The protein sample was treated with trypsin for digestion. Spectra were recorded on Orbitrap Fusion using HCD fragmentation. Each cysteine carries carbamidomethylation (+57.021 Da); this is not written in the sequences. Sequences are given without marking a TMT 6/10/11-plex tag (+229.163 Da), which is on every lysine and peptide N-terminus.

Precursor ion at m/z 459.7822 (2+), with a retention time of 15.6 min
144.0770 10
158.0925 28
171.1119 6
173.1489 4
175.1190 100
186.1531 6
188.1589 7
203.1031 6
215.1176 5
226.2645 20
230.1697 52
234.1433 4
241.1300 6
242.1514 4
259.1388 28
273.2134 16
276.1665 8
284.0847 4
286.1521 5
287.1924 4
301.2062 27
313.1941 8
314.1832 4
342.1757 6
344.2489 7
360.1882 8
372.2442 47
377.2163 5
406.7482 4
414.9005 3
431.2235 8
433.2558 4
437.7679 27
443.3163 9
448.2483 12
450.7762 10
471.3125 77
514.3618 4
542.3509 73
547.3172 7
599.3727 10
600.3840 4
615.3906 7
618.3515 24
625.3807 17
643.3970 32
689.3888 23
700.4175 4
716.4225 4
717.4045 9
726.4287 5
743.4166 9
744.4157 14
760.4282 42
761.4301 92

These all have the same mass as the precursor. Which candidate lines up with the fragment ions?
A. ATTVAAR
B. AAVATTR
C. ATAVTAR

The answer is AAVATTR, option B. Number of matched b and y ions: 3 for A, 11 for B and 3 for C.

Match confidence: confident, 99%
Peaks accounted for: 175.1190 = y1; 276.1665 = y2; 377.2163 = y3; 448.2483 = y4; 547.3172 = y5; 618.3515 = y6; 301.2062 = b1; 372.2442 = b2; 471.3125 = b3; 542.3509 = b4; 643.3970 = b5; 158.0925 = y1-NH3; 259.1388 = y2-NH3; 360.1882 = y3-NH3; 431.2235 = y4-NH3; 625.3807 = b5-H2O; 726.4287 = b6-H2O; 273.2134 = a1; 344.2489 = a2; 443.3163 = a3; 450.7762 = p-H2O++; 171.1119 = int(AV); 203.1031 = int(TT); 242.1514 = int(AVA); 230.1697 = cleaved tag